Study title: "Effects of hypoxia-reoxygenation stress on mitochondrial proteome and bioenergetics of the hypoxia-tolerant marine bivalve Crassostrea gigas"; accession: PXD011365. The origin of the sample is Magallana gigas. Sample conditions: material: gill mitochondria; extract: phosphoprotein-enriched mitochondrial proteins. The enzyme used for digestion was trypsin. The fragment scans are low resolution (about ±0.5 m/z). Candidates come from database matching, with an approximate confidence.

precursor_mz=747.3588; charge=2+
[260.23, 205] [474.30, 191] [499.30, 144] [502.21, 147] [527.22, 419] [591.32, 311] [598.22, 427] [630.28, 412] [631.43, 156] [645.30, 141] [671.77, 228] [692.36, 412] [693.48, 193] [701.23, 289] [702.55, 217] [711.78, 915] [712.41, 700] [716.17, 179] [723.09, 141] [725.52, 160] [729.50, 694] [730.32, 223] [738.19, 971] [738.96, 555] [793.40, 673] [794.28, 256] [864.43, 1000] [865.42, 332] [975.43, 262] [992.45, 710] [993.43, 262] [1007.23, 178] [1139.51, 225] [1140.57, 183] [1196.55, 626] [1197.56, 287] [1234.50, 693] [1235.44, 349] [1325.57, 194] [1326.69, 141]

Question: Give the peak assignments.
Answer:
mz,ion
260.23,y2 +LK
591.32,y5 +SED
692.36,y6 +T
793.40,y7 +T
864.43,y8 +A
992.45,y9 +Q
1139.51,y10 +F
1196.55,y11 +G
1325.57,y12 +E
711.78,y13²⁺ +P
502.21,b5
630.28,b6 +Q
701.23,b7 +A
1234.50,b12
975.43,y9-NH3
474.30,a5
738.19,precursor-H2O²⁺
631.43,b6 M+1
693.48,y6 M+1
794.28,y7 M+1
865.42,y8 M+1
993.43,y9 M+1
1140.57,y10 M+1
1197.56,y11 M+1
1235.44,b12 M+1
1326.69,y12 M+1

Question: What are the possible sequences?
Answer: APEGFQATTSEDLK
Confidence: 99%
Close rivals: none

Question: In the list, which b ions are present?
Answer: b5, b6, b7 and b12.

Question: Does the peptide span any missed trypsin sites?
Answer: The peptide contains none.